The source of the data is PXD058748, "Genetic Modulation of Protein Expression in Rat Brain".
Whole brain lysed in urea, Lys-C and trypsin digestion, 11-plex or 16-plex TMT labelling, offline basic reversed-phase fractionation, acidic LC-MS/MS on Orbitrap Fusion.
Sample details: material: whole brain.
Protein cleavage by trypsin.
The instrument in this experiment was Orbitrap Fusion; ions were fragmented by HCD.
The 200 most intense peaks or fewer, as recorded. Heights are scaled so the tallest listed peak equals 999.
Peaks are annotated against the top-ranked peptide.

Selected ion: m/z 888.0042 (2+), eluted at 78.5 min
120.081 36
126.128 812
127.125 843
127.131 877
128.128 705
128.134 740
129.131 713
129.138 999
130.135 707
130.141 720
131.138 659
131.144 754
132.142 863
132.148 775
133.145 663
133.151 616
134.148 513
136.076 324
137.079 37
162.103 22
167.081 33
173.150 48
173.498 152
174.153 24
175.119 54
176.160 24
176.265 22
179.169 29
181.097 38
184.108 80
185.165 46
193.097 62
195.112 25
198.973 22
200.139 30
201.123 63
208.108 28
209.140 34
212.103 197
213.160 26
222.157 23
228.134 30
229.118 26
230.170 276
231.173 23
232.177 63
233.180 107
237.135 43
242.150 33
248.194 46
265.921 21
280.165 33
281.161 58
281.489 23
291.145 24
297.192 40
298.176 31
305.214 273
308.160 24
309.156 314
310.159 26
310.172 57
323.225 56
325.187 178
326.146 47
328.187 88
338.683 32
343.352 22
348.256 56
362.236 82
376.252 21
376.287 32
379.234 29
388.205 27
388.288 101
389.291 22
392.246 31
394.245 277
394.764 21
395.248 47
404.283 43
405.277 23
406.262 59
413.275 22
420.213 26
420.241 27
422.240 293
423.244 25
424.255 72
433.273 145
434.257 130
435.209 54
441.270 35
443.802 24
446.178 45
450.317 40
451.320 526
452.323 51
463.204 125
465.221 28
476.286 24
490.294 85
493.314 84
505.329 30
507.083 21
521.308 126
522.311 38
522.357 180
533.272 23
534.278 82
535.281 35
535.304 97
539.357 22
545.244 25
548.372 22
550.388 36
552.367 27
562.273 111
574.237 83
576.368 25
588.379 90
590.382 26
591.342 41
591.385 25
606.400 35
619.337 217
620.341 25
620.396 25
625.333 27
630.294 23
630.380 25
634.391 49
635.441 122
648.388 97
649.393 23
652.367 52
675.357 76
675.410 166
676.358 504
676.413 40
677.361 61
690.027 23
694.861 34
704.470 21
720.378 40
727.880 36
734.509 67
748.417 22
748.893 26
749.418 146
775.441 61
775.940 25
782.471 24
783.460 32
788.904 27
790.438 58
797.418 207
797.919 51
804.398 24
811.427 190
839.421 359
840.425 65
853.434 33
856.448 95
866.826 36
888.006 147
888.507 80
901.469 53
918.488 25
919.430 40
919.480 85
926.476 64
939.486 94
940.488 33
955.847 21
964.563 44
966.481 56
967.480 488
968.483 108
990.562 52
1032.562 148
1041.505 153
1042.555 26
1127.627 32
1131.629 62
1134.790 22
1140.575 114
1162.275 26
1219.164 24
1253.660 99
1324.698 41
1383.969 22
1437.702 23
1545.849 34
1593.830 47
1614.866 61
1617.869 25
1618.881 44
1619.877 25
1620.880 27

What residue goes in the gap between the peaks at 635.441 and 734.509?
Peak-to-peak difference 99.068; matches valine (V), residue mass 99.068.

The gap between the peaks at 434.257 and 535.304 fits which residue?
The two peaks differ by 101.047; this matches threonine (T), residue mass 101.048.

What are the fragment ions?
y1 +K(tmtpro) = 451.320 | y2 +A = 522.357 | y3 +L = 635.441 | y4 +V = 734.509 | y6 +DD = 964.563 | y7 +Y = 1127.627 | b1 +(tmtpro)-E = 434.257 | b2 +T = 535.304 | b3 +L = 648.388 | b5 +YD = 926.476 | b6 +D = 1041.505 | b7 +V = 1140.575 | b8 +L = 1253.660 | b9 +A = 1324.698 | y2-NH3 = 505.329 | b3-H2O = 630.380 | a1 = 406.262 | a3 = 620.396 | p++ = 888.006 | internal DVL = 328.187 | Y immonium = 136.076 | cleaved tag = 305.214 | reporter = 126.128 | reporter = 127.125 | reporter = 127.131 | reporter = 128.128 | reporter = 128.134 | reporter = 129.131 | reporter = 129.138 | reporter = 130.135 | reporter = 130.141 | reporter = 131.138 | reporter = 131.144 | reporter = 132.142 | reporter = 132.148 | reporter = 133.145 | reporter = 133.151 | reporter = 134.148 | Y immonium isotope = 137.079 | y1 isotope = 452.323 | b3 isotope = 649.393 | p++ isotope = 888.507

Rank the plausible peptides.
* (tmtpro)-ETLYDDVLAK(tmtpro) - almost certain, 99%

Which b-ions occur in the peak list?
b1, b2, b3, b5, b6, b7, b8 and b9.

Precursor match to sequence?
Error in ppm: -4.0 (calculated m/z 888.0078).

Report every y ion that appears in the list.
y1, y2, y3, y4, y6 and y7.